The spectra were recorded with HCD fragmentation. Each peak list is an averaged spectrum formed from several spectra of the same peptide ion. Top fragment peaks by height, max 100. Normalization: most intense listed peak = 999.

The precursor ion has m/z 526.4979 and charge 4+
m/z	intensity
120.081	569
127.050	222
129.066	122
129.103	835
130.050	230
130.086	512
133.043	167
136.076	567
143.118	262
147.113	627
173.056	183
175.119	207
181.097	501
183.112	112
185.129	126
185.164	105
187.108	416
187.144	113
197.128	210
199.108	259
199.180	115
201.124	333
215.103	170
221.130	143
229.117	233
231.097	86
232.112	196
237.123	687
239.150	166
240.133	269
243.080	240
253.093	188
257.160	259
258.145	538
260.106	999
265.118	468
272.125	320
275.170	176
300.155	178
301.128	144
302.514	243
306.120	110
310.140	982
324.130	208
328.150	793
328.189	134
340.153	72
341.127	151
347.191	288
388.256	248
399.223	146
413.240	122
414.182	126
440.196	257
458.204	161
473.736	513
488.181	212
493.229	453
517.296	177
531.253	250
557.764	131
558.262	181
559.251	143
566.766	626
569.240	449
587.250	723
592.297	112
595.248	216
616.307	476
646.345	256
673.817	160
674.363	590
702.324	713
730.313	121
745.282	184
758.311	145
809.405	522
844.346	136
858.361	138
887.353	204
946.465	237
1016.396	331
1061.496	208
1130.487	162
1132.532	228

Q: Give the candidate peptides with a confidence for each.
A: VC(cam)PTELGDVADHYEELQK
Match confidence: 99%
Lower-ranked matches: nothing close

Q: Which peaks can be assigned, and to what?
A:
129.103,y1-H2O
130.086,y1-NH3
133.043,immonium C(cam)
136.076,immonium Y
147.113,y1
173.056,internal GD
181.097,internal PT-H2O
187.108,internal DV-CO
199.108,internal PT
215.103,internal DV
231.097,internal TE
232.112,a2
253.093,internal DH
257.160,y2-H2O
258.145,y2-NH3
260.106,b2
272.125,internal GDV
275.170,y2
300.155,internal ELG
301.128,internal HY
310.140,internal PTE-H2O
324.130,internal ADH
328.150,internal PTE
388.256,y3
440.196,b4-H2O
458.204,b4
473.736,y7 2+
488.181,internal C(cam)PTE
517.296,y4
531.253,y8 2+
557.764,y9-H2O 2+
558.262,y9-NH3 2+
559.251,a5
566.766,y9 2+
569.240,b5-H2O
587.250,b5
616.307,y10 2+
646.345,y5
673.817,y11 2+
702.324,y12 2+
809.405,y6
858.361,b15 2+
946.465,y7
1061.496,y8
1132.532,y9

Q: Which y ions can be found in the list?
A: y1, y2, y3, y4, y5, y6, y7, y8, y9, y10, y11 and y12.

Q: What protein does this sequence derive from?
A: Alkyl hydroperoxide reductase C (ahpC, P0AE08), residues 46 to 63.

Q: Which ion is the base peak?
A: You are looking at b2 at m/z 260.106, which corresponds to the first 2 residues (VC), charge 1+.

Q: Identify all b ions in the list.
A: b2, b4, b5 and b15.